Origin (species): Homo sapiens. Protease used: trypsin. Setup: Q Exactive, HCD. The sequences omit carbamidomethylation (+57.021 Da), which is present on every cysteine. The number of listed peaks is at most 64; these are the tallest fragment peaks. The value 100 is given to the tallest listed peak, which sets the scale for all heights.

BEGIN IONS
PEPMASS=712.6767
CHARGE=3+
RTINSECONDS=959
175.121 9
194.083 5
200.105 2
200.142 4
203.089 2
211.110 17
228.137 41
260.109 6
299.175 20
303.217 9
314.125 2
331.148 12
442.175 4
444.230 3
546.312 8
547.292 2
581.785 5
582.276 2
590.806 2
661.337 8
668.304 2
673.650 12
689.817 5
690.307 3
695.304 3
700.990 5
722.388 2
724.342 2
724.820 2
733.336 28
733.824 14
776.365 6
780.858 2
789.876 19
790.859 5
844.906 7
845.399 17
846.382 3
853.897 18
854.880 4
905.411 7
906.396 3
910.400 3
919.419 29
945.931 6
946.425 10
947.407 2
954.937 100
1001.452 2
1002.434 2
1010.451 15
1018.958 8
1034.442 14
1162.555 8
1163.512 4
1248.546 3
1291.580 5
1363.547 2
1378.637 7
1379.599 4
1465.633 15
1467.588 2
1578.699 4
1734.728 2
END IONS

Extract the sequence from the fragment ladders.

Precursor m/z 712.6767, charge 3+, neutral mass 2135.008 Da.

We read the y series from the C-terminus, starting from water plus a proton (19.018):
y1 175.121: +156.103 = R
y2 303.217: +128.096 = K
y4 546.312: +243.095 = perhaps D + Q, or E + N, or G + W (order unknown)
y5 661.337: +115.025 = D
y6 776.365: +115.028 = D
y7 905.411: +129.046 = E
y8 1034.442: +129.031 = E
y9 1162.555: +128.113 = K
y10 1291.580: +129.025 = E
y12 1465.633: +174.053 = perhaps S + S
y13 1578.699: +113.066 = L/I
Final y -> MH+: 557.32 = a gap, left open

b series, N-terminal residue first, counted from a proton (1.007):
b2 228.137: +227.130 = perhaps A + R, or L/I + N, or Q + V (order unknown)
b3 299.175: +71.038 = A

Across the two ladders, b 299.175 to the complement of y 1578.699: 259.15 = perhaps K + M (order unknown)

Result: <227.130>A<259.15>L<174.053>EKEEDD<243.095>KR, incomplete where a mass is shown. Read L as L or I.

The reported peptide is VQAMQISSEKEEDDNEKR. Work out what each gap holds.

The gap of 227.130 is VQ, calculated 227.127.
The gap of 259.15 is MQ, calculated 259.099.
The gap of 174.053 is SS, calculated 174.064.
The gap of 243.095 is NE, calculated 243.086.
Total: 2134.980 Da calculated, 2135.008 Da from the precursor.

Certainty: 99%
Peaks accounted for:
954.937 y16^2+
228.137 b2
919.419 y15^2+
733.336 y12^2+
299.175 b3
789.876 y13^2+
853.897 y14^2+
211.110 b2-NH3
845.399 y14-NH3^2+
1465.633 y12
1010.451 y17-NH3^2+
1034.442 y8
331.148 internal-QAM
946.425 y16-NH3^2+
303.217 y2
175.121 y1
546.312 y4
661.337 y5
1018.958 y17^2+
1162.555 y9
1378.637 y11
905.411 y7
844.906 y14-H2O^2+
945.931 y16-H2O^2+
776.365 y6
260.109 internal-MQ
689.817 y11^2+
1291.580 y10
581.785 y9^2+
200.142 a2
1578.699 y13
444.230 internal-AMQI
910.400 y15-H2O^2+
203.089 internal-AM
200.105 internal-QA
724.820 y12-NH3^2+
780.858 y13-H2O^2+